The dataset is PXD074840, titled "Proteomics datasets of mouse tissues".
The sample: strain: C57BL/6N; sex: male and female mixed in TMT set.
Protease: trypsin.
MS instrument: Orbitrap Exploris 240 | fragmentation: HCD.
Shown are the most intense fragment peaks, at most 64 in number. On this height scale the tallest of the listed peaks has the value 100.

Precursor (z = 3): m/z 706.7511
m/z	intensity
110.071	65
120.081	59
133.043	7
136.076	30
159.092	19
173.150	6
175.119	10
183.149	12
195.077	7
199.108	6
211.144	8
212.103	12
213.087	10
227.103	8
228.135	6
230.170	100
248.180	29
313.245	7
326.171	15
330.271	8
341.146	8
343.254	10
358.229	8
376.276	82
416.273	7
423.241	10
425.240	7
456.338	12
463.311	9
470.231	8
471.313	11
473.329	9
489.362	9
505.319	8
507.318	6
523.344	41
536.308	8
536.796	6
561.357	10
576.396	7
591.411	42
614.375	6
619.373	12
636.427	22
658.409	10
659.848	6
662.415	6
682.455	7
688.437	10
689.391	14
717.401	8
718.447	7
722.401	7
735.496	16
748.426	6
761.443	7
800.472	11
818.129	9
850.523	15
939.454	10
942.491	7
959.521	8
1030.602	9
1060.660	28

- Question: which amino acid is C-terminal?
  Lysine, i.e. K.

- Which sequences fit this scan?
  NPENFK(tmt)VPLDVIFK(tmt), 0.99

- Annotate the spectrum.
  230.170 (intact tag); 376.276 (y1); 120.081 (imm F); 523.344 (y2); 1060.660 (y7); 636.427 (y3); 735.496 (y4); 850.523 (y5); 326.171 (PLD internal); 212.103 (b2); 619.373 (NFK(tmt) internal); 341.146 (b3); 959.521 (b6); 942.491 (b6-NH3); 425.240 (VPLD internal); 718.447 (NFK(tmt)V internal); 195.077 (b2-NH3)

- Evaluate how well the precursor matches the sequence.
  The theoretical value, m/z 706.7503, yields a relative error of +1.1 ppm.

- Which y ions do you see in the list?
  y1, y2, y3, y4, y5 and y7.

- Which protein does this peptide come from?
  Lysosome-associated membrane glycoprotein 2 (Lamp2, P17047), residues 135 to 148.